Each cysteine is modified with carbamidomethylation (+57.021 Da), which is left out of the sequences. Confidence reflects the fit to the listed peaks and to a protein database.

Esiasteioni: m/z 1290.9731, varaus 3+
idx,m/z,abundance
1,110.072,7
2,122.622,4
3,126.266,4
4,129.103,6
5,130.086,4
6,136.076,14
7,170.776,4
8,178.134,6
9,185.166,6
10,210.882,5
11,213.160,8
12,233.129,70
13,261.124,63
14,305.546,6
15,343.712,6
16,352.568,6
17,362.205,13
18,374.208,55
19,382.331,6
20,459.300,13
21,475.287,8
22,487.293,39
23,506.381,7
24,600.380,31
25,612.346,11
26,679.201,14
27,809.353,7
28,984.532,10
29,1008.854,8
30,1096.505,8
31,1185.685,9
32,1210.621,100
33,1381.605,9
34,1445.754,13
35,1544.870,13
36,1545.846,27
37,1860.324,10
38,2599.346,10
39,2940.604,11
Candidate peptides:
* PYLLISTQIRMEVGPTMVGDEQSDPELMQHLGASK | 0.90
Mods: none | Bond coverage: 11 of 34 | Species: Homo sapiens | Precursor neutral mass: 3869.897 Da | Order not fixed by the main ion series: P1-Y2, S6-R10, M11-V13, G14-D24, P25-E26, L27-Q29, G32-K35
Ion assignments: {"imm(H)": 110.072, "y1-H2O+": 129.103, "y1-NH3+": 130.086, "imm(Y)": 136.076, "a2+": 233.129, "b2+": 261.124, "y4+": 362.205, "b3+": 374.208, "a4+": 459.300, "y5+": 475.287, "b4+": 487.293, "b5+": 600.380, "y6+": 612.346, "y9+": 984.532, "b10+": 1185.685, "y11+": 1210.621, "b13+": 1544.870}

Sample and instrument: The sample was obtained from Homo sapiens. Proteolysis was carried out with trypsin. Peptides were fragmented with HCD.